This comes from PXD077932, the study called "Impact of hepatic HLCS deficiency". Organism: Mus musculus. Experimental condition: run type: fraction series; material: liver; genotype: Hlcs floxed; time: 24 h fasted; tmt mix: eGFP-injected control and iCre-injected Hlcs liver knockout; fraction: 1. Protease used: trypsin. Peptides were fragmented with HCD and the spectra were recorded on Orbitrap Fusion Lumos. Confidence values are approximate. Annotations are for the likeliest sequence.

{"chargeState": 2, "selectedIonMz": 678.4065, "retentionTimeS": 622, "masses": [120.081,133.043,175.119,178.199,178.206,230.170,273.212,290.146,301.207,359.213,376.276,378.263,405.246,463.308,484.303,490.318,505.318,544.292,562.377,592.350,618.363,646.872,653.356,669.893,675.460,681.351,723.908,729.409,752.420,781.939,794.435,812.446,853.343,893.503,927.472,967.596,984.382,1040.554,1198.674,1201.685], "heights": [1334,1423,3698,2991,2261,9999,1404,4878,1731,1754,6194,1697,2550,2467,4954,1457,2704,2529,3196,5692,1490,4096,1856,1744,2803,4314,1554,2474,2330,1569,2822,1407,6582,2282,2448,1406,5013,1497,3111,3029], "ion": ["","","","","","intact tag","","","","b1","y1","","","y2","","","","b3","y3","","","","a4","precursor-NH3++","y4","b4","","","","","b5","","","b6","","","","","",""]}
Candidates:
- [TMT6plex]-EANHLVSK[TMT6plex]	99%
Modifications: a TMT 6/10/11-plex tag on the N-terminus and a TMT 6/10/11-plex tag on K8; Formula: C54[13C]8H104N14[15N]2O17; Theoretical neutral mass: 1354.7974 Da; Error: +0.7 ppm; Intensity explained: 35%; Backbone bonds with an ion: 6 of 7; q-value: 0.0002; Protein: Cytochrome P450 1A2 (Cyp1a2, P00186); Residues: 167-174; Protein's organism: Mus musculus